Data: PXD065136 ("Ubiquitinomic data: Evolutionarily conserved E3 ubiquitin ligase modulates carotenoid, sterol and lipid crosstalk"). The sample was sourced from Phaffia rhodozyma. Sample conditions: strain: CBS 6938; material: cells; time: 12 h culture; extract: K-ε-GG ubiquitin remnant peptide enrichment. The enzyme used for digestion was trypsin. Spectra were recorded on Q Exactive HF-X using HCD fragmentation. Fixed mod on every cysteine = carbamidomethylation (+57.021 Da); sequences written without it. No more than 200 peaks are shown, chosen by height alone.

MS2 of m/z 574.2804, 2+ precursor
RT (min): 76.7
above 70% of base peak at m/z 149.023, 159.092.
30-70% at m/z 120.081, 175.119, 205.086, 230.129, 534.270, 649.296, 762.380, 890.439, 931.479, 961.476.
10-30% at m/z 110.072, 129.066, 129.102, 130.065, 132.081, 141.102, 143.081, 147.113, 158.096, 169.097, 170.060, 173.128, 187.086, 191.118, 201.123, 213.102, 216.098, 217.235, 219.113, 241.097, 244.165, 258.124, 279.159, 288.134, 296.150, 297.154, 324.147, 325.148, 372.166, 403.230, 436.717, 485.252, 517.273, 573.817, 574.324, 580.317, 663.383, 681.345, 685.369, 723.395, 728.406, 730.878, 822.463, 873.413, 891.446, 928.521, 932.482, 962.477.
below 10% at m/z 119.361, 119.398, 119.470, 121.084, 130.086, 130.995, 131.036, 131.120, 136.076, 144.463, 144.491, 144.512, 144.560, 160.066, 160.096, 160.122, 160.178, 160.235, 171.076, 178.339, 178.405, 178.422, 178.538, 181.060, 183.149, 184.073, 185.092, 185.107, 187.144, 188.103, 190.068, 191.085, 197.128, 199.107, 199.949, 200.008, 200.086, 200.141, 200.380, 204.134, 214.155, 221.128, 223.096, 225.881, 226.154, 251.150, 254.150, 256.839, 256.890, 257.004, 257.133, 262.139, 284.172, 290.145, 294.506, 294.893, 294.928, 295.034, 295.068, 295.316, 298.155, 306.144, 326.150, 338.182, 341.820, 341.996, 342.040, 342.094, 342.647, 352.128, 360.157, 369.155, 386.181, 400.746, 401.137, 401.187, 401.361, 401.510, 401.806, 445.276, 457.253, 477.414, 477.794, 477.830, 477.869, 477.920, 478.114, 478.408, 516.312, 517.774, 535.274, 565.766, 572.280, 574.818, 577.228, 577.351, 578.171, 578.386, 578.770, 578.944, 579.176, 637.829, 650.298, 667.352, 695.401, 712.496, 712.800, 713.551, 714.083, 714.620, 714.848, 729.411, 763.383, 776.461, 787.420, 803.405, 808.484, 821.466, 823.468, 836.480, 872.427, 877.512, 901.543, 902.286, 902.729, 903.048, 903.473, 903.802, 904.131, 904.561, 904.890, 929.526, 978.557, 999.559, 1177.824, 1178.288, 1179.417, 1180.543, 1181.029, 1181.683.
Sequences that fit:
1) WAQLDMIDR: 99%
Modifications: none | Formula: C50H78N14O15S | Monoisotopic mass: 1146.5492 Da | Mass error: -2.6 ppm | Backbone bonds with an ion: 8 of 8 | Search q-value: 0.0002 | Precursor neutral mass: 1146.546 Da
Labelled peaks:
175.119: y1
290.145: y2
403.230: y3
534.270: y4
649.296: y5
325.148: y5++
762.380: y6
890.439: y7
961.476: y8
258.124: b2
386.181: b3
872.427: y7-H2O
873.413: y7-NH3
436.717: y7-H2O++
369.155: b3-NH3
230.129: a2
565.766: parent-NH3++
360.157: internal-LDM
159.092: immonium W
160.096: immonium W M+1
535.274: y4 M+1
650.298: y5 M+1
763.383: y6 M+1
891.446: y7 M+1
962.477: y8 M+1